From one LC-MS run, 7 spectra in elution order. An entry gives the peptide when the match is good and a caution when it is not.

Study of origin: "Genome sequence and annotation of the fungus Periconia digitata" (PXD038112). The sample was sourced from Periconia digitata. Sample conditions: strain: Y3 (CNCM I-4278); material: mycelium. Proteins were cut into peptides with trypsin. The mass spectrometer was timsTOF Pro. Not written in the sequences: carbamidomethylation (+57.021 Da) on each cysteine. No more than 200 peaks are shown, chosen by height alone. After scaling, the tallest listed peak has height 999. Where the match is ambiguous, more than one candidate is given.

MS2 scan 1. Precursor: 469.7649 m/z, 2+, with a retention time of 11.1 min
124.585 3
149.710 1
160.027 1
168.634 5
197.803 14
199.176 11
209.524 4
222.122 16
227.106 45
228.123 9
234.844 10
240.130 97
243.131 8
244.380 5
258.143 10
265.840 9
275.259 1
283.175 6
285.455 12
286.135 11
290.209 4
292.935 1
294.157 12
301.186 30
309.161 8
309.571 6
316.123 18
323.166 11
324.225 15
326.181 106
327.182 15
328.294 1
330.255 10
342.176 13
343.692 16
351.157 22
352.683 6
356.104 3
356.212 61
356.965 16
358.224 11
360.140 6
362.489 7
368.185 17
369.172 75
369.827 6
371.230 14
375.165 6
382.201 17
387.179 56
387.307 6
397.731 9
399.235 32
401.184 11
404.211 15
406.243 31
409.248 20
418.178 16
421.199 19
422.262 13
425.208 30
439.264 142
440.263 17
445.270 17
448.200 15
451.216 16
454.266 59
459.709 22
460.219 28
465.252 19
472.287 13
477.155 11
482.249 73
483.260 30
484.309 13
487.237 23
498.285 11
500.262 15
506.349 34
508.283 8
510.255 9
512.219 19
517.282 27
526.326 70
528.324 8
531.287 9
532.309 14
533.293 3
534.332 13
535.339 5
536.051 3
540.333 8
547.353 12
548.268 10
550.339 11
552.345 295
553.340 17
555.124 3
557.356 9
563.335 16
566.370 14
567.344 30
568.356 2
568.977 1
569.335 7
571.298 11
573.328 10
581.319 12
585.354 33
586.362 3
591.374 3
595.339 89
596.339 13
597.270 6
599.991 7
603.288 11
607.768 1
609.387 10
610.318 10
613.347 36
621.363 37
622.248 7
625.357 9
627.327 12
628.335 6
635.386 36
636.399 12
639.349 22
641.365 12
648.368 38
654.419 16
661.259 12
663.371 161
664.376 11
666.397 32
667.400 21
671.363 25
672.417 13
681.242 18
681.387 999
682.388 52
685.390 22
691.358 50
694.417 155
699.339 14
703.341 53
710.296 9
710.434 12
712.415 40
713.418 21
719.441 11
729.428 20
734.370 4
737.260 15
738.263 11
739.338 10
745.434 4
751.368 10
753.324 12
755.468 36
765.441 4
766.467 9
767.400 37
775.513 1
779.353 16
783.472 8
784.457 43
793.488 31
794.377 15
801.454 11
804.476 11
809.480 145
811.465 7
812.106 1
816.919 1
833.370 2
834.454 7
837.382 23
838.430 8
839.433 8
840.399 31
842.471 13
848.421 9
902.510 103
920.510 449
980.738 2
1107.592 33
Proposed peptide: EKELLVAH
How sure: high, 99%
Not ruled out: none
Matched intensity: 49%
Backbone bonds with an ion: 6 of 7
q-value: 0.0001
Termini: one end was not made by the enzyme
Peaks accounted for: y6 = 681.387, y5 = 552.345, y6-H2O = 663.371, b6-H2O = 694.417, y7 = 809.480, y4 = 439.264, y3 = 326.181, b2-H2O = 240.130, b5-H2O = 595.339, b3-H2O = 369.172, b4-H2O = 482.249, ELL internal = 356.212, b3 = 387.179, y6+i = 682.388, b6 = 712.415, b5 = 613.347, a5 = 585.354, b6+i = 713.418, y4+i = 440.263, y3+i = 327.182, b4 = 500.262, b5-H2O+i = 596.339, KELL internal = 484.309, y6-H2O+i = 664.376, b2 = 258.143, EL internal = 243.131, b7-H2O = 765.441, a5+i = 586.362

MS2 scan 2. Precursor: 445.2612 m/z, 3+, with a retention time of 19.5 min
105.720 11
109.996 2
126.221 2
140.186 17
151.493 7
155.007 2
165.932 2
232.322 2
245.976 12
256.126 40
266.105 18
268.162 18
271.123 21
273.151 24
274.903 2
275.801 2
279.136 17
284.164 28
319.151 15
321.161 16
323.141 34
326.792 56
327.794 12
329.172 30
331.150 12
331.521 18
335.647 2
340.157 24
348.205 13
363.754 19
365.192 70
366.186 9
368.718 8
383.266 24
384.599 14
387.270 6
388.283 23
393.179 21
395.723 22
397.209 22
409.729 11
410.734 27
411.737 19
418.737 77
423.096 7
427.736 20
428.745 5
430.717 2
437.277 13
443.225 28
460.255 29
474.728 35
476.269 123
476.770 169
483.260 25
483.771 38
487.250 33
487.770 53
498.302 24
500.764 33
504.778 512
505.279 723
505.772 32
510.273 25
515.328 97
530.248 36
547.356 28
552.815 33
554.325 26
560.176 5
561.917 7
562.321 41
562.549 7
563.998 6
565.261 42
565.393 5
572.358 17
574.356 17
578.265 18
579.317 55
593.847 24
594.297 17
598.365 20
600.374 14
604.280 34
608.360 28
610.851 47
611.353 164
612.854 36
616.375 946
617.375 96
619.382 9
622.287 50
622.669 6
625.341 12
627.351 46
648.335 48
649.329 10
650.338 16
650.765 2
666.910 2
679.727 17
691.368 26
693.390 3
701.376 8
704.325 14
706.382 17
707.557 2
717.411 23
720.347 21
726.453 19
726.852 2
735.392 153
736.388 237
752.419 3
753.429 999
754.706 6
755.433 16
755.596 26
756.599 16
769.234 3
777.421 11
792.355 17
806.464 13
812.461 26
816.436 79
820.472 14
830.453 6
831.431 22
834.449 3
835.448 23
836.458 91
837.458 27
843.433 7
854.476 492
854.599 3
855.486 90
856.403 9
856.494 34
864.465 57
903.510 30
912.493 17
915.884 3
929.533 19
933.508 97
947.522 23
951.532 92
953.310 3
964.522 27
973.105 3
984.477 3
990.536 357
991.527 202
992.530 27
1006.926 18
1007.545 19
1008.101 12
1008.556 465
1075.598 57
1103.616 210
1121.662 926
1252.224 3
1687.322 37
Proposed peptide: IVIGPTHTQLVR
How sure: fairly high, 90%
Not ruled out: none
Matched intensity: 53%
Backbone bonds with an ion: 8 of 11
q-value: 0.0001
Termini: one end was not made by the enzyme
Peaks accounted for: y6 = 753.429, y5 = 616.375, y9^2 = 504.778, y7 = 854.476, y9 = 1008.556, y9-H2O = 990.536, y10-H2O = 1103.616, y9-NH3 = 991.527, y8^2 = 476.269, y8-H2O = 933.508, y4 = 515.328, y5+i = 617.375, y8 = 951.532, y7-H2O = 836.458, y7+i = 855.486, y7-H2O^2 = 418.737, y11^2 = 610.851, GPT internal = 256.126, y7+2i = 856.494, y10-NH3^2 = 552.815, y7-H2O+i = 837.458, y9-NH3+i = 992.530, THT internal = 340.157, y4-NH3 = 498.302, b4 = 383.266, b9 = 947.522, y7^2 = 427.736, y5-H2O = 598.365, b9-H2O = 929.533, IGP internal = 268.162, y3 = 387.270

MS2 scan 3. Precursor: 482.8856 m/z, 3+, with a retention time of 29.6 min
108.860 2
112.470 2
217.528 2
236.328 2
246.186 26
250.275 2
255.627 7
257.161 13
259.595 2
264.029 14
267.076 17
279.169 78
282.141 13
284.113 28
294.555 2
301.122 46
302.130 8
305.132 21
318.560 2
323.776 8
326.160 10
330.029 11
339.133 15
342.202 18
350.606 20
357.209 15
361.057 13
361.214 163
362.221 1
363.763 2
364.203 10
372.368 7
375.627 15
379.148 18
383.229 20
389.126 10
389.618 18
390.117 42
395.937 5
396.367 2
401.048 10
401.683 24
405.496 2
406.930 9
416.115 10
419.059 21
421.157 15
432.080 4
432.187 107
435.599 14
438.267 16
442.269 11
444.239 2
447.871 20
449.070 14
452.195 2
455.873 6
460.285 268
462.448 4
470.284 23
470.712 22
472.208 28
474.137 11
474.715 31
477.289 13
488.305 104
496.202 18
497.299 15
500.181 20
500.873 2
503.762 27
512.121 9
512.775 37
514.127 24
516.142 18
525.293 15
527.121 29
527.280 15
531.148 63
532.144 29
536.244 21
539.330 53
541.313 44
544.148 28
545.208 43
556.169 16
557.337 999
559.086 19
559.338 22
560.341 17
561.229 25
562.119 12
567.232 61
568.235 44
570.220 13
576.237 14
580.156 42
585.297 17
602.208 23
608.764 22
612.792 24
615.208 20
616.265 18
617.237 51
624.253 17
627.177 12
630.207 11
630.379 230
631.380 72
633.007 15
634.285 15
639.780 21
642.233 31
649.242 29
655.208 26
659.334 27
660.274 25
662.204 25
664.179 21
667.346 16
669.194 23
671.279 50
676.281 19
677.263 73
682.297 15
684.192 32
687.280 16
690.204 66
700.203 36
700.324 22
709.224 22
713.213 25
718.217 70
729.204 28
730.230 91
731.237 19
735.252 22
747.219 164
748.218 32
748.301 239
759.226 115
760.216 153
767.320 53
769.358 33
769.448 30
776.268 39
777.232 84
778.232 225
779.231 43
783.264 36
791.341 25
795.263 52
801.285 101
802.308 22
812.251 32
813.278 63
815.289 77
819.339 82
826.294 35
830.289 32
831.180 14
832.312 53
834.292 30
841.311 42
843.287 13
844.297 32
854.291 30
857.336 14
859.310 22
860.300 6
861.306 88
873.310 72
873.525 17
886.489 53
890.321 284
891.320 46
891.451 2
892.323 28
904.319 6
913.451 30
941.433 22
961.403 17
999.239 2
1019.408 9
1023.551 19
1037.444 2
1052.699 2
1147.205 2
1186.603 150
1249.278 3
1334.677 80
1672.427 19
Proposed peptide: unknown

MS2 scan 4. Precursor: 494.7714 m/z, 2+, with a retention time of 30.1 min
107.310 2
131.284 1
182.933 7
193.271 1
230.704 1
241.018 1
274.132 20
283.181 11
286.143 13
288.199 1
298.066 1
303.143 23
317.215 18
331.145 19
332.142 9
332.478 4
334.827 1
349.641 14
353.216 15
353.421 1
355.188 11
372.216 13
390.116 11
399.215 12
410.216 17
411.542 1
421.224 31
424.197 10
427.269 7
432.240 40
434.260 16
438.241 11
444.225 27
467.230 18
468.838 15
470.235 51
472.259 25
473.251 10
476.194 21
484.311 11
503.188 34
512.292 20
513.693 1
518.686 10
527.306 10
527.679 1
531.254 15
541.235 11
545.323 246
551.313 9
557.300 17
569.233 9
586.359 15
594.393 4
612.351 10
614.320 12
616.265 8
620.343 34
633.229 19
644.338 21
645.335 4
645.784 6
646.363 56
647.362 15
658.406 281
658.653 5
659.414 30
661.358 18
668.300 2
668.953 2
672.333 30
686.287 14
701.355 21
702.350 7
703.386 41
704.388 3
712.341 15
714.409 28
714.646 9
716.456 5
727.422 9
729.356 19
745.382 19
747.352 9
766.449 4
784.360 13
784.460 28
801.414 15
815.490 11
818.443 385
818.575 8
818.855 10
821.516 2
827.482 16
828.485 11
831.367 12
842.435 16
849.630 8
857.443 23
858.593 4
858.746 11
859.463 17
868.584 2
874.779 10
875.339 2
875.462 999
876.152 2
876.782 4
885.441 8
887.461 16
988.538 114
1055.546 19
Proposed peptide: LGCLLDGLK
How sure: high, 99%
Not ruled out: none
Matched intensity: 68%
Backbone bonds with an ion: 8 of 8
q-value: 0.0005
Termini: one end was not made by the enzyme
Peaks accounted for: y8 = 875.462, y7 = 818.443, y6 = 658.406, y5 = 545.323, prec = 988.538, y4 = 432.240, b6 = 672.333, y6+i = 659.414, b4 = 444.225, y8-H2O = 857.443, a3 = 303.143, a6 = 644.338, b3 = 331.145, b7 = 729.356, y3 = 317.215, b5 = 557.300, b8 = 842.435, y7-NH3 = 801.414, y8^2 = 438.241, y5-H2O = 527.306

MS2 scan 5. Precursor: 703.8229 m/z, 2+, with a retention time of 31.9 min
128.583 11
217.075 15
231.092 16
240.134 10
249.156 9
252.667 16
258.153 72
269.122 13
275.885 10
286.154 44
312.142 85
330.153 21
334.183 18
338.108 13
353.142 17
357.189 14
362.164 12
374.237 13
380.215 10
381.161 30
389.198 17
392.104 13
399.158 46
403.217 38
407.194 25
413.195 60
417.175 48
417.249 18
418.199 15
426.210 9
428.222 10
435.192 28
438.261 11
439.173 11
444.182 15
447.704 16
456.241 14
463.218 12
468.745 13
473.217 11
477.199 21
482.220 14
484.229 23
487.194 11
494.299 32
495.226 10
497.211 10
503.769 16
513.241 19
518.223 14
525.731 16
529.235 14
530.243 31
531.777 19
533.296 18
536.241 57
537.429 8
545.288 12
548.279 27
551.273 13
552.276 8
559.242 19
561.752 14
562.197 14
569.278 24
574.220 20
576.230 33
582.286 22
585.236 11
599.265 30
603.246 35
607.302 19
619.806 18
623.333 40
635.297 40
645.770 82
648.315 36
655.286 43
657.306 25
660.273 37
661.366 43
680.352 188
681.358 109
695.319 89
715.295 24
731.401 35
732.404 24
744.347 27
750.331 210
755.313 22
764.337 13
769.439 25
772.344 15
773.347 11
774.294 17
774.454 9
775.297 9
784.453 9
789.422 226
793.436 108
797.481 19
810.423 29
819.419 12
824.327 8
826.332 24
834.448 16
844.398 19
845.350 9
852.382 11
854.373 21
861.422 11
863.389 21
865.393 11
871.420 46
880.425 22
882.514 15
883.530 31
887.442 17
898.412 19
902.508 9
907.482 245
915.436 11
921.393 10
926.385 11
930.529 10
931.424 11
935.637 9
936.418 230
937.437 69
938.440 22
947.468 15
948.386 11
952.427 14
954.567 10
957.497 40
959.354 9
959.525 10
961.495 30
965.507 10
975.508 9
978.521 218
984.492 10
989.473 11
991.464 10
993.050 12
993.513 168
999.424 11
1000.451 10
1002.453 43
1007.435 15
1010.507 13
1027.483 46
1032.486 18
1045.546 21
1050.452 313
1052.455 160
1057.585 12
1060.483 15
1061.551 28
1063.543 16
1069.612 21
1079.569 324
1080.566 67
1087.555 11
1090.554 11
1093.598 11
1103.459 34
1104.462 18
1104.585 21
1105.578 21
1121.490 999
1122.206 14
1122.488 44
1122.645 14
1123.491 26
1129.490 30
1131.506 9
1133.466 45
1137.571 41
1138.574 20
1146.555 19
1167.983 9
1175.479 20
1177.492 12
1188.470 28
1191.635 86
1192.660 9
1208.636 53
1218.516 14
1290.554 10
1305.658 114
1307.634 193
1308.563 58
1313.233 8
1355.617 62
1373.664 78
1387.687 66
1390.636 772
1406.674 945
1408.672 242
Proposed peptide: VWANWDVEEMK
How sure: high, 99%
Not ruled out: none
Matched intensity: 23%
Backbone bonds with an ion: 8 of 10
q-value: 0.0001
Termini: one end was not made by the enzyme
Peaks accounted for: y9 = 1121.490, y8 = 1050.452, y7 = 936.418, y6 = 750.331, y10-NH3^2 = 645.770, y4 = 536.241, y9+i = 1122.488, b2 = 286.154, b9 = 1129.490, a6 = 744.347, y9+2i = 1123.491, y3 = 407.194, b5 = 657.306, b6-NH3 = 755.313, b7-NH3 = 854.373, y8^2 = 525.731, b6 = 772.344, y4-H2O = 518.223, b3 = 357.189, b6+i = 773.347, ANWD internal = 487.194, b8 = 1000.451

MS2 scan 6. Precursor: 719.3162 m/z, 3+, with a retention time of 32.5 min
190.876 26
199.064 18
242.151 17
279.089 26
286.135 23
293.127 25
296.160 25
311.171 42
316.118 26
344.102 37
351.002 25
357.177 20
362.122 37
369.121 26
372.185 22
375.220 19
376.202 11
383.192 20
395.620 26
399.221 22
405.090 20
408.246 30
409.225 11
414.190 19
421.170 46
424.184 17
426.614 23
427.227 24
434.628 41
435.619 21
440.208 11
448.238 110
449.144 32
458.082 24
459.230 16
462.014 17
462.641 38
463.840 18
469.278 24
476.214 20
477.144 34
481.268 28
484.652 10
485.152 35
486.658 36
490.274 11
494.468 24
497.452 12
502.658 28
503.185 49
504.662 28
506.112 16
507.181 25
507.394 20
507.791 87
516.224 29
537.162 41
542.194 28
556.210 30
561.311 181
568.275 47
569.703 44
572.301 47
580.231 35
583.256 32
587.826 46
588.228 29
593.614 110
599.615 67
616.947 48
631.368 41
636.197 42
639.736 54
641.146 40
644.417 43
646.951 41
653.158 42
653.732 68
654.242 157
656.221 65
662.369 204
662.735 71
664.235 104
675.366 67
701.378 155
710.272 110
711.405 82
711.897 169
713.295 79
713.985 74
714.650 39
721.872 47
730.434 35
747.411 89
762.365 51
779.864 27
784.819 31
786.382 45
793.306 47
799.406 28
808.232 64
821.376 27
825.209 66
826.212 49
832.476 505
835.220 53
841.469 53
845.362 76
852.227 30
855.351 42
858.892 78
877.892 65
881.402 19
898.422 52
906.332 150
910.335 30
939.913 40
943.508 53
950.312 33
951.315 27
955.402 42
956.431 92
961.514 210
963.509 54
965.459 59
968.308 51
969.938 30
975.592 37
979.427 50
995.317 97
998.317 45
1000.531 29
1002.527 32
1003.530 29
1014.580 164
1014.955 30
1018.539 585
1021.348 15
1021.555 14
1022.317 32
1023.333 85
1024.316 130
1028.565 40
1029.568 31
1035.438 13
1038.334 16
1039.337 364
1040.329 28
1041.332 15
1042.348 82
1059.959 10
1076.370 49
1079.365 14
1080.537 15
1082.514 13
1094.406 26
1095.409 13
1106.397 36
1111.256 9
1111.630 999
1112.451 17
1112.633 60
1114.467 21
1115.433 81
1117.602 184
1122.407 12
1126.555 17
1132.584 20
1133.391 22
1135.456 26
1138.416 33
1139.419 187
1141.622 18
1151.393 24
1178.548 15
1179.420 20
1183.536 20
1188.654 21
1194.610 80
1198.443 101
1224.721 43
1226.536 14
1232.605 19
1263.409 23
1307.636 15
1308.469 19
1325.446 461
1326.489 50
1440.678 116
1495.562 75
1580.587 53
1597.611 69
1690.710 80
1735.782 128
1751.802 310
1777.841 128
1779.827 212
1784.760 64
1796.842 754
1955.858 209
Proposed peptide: EACPGAETVAVGELGTIAETK plus an iron(III) ion in place of three protons (+52.911 Da), site not determined
How sure: low, 40%
Not ruled out: none
Peaks accounted for: y10 = 1018.539, y8 = 832.476, b10 = 1039.337, y9 = 961.514, y19 = 1955.858, y6 = 662.369, y11 = 1117.602, y7-H2O = 701.378, y18-H2O = 1777.841, y4 = 448.238, b17-H2O = 1690.710, y9-H2O = 943.508, y18^2 = 898.422, b9 = 968.308, b11 = 1138.416, y10-H2O = 1000.531, y9^2 = 481.268, y16^2 = 821.376, VGEL internal = 399.221, y12 = 1188.654, AVGE internal = 357.177

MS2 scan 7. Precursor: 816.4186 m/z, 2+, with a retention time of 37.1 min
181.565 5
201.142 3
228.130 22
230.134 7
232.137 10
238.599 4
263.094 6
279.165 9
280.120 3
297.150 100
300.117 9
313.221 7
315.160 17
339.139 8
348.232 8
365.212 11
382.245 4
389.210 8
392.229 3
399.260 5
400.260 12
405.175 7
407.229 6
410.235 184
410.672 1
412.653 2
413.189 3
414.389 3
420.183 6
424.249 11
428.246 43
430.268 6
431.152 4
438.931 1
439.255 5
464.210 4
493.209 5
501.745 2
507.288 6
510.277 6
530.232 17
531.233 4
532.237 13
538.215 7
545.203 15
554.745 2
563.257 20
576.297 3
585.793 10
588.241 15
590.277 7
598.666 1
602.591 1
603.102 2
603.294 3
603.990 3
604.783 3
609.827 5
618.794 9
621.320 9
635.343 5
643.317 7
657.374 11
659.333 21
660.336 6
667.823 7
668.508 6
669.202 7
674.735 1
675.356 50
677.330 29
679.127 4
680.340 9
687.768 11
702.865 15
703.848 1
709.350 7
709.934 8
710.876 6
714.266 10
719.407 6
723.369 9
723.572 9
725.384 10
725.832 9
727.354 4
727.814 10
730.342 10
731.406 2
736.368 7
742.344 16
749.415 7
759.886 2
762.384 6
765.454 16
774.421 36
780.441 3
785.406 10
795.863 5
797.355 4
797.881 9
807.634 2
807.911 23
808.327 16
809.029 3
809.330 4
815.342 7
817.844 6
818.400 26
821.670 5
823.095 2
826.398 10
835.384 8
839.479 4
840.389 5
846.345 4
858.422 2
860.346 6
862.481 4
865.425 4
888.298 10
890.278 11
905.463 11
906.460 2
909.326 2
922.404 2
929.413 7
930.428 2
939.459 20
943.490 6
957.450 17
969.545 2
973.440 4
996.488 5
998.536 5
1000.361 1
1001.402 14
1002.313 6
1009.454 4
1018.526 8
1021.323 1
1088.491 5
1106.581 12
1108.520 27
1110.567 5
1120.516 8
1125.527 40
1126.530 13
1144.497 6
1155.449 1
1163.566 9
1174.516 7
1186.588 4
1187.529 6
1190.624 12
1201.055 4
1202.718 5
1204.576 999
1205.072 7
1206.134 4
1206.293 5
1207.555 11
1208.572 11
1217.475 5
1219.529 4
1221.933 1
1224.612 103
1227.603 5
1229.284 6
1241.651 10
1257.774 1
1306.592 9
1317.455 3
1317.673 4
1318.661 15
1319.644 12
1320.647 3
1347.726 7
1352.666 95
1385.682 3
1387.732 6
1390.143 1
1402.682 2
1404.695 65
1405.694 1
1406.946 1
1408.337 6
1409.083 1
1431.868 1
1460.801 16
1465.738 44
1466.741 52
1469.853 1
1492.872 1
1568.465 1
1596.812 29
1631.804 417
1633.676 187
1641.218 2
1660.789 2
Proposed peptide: NISIPSDMVGCIIGR
How sure: fairly high, 85%
Not ruled out: none
Matched intensity: 56%
Backbone bonds with an ion: 8 of 14
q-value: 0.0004
Termini: one end was not made by the enzyme
Peaks accounted for: y11 = 1204.576, prec = 1631.804, b4-H2O = 410.235, b3-H2O = 297.150, y13 = 1404.695, y6 = 675.356, b4 = 428.246, y7 = 774.421, prec-NH3^2 = 807.911, b2 = 228.130, y12^2 = 659.333, b9-H2O = 939.459, b9 = 957.450, b3 = 315.160, y8 = 905.463, y2 = 232.137, PSD internal = 300.117, b7-H2O = 709.350, b11 = 1174.516, b5-H2O = 507.288, y11-NH3 = 1187.529, b10-H2O = 996.488, b8-H2O = 840.389, b7 = 727.354, y12 = 1317.673, y8+i = 906.460, y9-H2O^2 = 501.745, y13+i = 1405.694